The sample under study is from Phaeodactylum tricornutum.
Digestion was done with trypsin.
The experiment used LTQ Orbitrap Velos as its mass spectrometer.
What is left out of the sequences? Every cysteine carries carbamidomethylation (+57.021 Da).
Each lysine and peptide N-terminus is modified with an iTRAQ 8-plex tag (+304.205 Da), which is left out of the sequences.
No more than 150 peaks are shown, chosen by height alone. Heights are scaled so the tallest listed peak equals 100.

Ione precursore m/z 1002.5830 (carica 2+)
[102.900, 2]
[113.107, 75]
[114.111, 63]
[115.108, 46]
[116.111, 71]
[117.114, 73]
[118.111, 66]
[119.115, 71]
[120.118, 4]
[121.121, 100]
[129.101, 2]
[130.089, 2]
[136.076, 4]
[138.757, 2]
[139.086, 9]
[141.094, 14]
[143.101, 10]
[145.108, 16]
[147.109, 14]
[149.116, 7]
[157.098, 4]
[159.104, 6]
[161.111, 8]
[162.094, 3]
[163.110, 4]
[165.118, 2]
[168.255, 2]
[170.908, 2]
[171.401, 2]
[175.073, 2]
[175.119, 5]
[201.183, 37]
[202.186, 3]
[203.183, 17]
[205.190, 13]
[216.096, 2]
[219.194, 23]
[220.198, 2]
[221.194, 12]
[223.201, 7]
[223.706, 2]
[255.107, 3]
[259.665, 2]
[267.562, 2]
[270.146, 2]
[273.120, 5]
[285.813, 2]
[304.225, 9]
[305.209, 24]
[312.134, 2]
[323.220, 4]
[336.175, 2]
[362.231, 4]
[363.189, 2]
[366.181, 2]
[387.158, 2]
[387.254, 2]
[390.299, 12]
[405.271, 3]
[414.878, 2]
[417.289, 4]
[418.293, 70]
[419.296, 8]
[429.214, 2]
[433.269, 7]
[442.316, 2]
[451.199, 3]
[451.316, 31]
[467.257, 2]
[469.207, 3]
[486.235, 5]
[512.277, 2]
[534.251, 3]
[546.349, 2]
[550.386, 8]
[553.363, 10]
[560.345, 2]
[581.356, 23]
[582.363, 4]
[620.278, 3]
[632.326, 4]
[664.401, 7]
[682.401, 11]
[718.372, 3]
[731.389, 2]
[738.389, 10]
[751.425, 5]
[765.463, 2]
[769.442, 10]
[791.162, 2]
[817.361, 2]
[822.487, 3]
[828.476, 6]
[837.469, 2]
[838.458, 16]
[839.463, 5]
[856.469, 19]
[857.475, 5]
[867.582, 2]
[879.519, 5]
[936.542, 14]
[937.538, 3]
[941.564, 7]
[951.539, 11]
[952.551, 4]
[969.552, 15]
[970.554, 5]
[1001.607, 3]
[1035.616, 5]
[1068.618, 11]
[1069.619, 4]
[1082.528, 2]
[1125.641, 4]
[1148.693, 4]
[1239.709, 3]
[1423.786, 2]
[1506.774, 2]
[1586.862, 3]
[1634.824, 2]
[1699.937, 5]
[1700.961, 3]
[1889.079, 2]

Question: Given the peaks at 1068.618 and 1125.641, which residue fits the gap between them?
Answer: The residue mass of glycine (G) is 57.021, which matches the gap of 57.023.

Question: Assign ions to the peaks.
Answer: 113.107 reporter; 114.111 reporter; 115.108 reporter; 116.111 reporter; 117.114 reporter; 118.111 reporter; 119.115 reporter; 120.118 reporter; 121.121 reporter; 129.101 internal-VG-CO; 136.076 Imm-Y; 157.098 internal-VG; 216.096 internal-TN; 255.107 internal-GTN-H2O; 273.120 internal-GTN; 305.209 whole tag; 390.299 a1; 418.293 b1; 419.296 b1 13C; 451.316 y1; 550.386 y2; 553.363 a2; 581.356 b2; 582.363 b2 13C; 664.401 b3-H2O; 682.401 b3; 751.425 b4-H2O; 765.463 y4; 769.442 b4; 822.487 y5; 828.476 a5; 838.458 b5-H2O; 839.463 b5-H2O 13C; 856.469 b5; 857.475 b5 13C; 879.519 y6; 936.542 y7; 937.538 y7 13C; 951.539 b6-H2O; 969.552 b6; 970.554 b6 13C; 1035.616 y8; 1068.618 b7; 1069.619 b7 13C; 1125.641 b8; 1148.693 y9; 1239.709 b10; 1423.786 y12; 1586.862 y13

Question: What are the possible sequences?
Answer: LYTSSLVGGGTNVK
ID confidence: near certain

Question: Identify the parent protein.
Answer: Uncharacterized protein (PTTT1_LOCUS29836, A0A8J9SYU9), residues 161 to 174.

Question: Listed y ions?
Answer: y1, y2, y4, y5, y6, y7, y8, y9, y12 and y13.